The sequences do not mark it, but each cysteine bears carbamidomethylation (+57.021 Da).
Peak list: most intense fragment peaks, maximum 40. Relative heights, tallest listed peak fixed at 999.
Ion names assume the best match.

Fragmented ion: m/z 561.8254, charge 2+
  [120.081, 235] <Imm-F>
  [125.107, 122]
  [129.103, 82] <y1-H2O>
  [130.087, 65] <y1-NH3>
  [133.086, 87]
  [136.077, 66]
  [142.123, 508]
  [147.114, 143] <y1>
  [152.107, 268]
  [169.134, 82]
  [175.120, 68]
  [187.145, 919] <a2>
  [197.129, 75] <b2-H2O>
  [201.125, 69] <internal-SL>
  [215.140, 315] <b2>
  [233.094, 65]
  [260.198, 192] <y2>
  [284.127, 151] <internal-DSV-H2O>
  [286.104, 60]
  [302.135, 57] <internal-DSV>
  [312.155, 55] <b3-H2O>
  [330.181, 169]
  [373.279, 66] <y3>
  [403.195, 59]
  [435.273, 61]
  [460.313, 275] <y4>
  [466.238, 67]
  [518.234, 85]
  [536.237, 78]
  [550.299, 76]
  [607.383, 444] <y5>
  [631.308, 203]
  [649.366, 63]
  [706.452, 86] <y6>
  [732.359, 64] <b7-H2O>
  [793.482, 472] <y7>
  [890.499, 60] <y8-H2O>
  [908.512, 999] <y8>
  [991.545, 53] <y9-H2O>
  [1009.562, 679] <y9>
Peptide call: LTDSVFSLIK
Match probability: 0.99
Not ruled out: nothing close
Calculated mass: 1121.6332 Da | Intensity explained: 72% | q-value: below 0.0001 | Protein: Transcription termination/antitermination protein NusG (nusG, Q57CP3) | Species: Brucella abortus | Measured neutral mass: 1121.636 Da | Stretches of unproven order: none

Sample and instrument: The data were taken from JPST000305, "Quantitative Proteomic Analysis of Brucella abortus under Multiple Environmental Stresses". Organism of origin: Brucella abortus. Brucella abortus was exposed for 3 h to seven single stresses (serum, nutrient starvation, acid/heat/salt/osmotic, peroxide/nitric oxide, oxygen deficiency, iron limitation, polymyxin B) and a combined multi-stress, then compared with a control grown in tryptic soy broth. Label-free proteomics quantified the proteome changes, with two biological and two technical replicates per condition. Recorded for this sample: strain: 104-M; material: cells. The proteins underwent trypsin digestion. What were the spectra measured on? Q Exactive.